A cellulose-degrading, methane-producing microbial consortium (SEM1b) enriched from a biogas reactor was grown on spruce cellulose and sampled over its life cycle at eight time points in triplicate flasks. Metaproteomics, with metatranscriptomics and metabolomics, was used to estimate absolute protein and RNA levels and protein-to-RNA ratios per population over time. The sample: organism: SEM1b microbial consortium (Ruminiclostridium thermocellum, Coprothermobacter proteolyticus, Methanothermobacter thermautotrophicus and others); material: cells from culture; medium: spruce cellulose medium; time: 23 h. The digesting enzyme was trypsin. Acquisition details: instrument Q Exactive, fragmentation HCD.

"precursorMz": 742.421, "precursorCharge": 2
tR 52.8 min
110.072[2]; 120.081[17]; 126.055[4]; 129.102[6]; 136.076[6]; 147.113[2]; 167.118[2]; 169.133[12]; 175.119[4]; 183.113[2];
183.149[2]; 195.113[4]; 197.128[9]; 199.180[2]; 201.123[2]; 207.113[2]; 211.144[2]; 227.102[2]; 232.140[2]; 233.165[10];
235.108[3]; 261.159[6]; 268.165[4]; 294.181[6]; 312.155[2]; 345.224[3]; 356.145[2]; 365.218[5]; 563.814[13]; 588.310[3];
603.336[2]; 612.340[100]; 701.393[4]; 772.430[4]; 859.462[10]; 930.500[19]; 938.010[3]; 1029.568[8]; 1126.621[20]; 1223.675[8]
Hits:
* LFPPVASALNELGR [99%]
PTMs: none
Formula: C68H110N18O19
Monoisotopic mass: 1482.8195 Da
Cleavages seen: 11 of 13
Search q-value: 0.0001
Observed mass: 1482.827 Da
Residues the ladder does not order: L1-F2, N10-E11
Fragment matches: {"immonium F": 120.08, "internal-PP-CO": 167.12, "internal-PV-CO": 169.13, "y1": 175.12, "internal-PP": 195.11, "internal-PV": 197.13, "y2": 232.14, "a2": 233.17, "b2": 261.16, "internal-PVA": 268.17, "internal-PPV": 294.18, "y3": 345.22, "internal-PPVA": 365.22, "y11++": 563.81, "y5": 588.31, "y12-H2O++": 603.34, "y12++": 612.34, "y6": 701.39, "y7": 772.43, "y8": 859.46, "y9": 930.50, "y10": 1029.57, "y11": 1126.62, "y12": 1223.68}